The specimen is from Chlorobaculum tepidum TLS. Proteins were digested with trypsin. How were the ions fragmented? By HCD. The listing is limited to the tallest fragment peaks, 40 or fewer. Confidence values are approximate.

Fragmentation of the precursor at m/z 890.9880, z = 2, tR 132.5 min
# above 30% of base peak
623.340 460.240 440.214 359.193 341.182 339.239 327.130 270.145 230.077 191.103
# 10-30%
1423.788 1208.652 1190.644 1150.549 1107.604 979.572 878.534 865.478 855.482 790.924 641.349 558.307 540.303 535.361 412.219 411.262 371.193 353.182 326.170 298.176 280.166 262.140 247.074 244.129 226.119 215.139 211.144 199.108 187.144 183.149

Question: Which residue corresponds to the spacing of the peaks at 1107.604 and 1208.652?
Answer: With a residue mass of 101.048, threonine (T) matches the gap of 101.048.

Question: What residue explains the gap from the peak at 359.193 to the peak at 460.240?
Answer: The spacing comes out at 101.047. That corresponds to threonine (T), residue mass 101.048.

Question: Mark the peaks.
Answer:
y2 +TA: 191.10
y3 +A: 262.14
y4 +P: 359.19
y5 +T: 460.24
b2 +DN: 230.08
b3 +P: 327.13
b4 +L: 440.21
b8: 865.48
b10 +IE: 1107.60
b11 +T: 1208.65
y3-H2O: 244.13
y4-H2O: 341.18
b11-H2O: 1190.64
a4: 412.22
internal PL-CO: 183.15
internal TI-CO: 187.14
internal TP: 199.11
internal PL: 211.14
internal TI: 215.14
internal TPA: 270.15
internal PVT-H2O: 280.17
internal PVT: 298.18
internal PLK: 339.24
internal TPAT: 371.19
internal PVTI: 411.26
internal PLKPV: 535.36
internal PVTIE: 540.30
internal PVTIET: 641.35

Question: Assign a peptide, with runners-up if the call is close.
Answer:
1) DNPLKPVTIETITPATA (99%)

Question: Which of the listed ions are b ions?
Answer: b2, b3, b4, b8, b10 and b11.

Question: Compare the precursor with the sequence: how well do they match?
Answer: Calc. m/z 890.9882, error -0.2 ppm.

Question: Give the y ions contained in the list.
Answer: y2, y3, y4 and y5.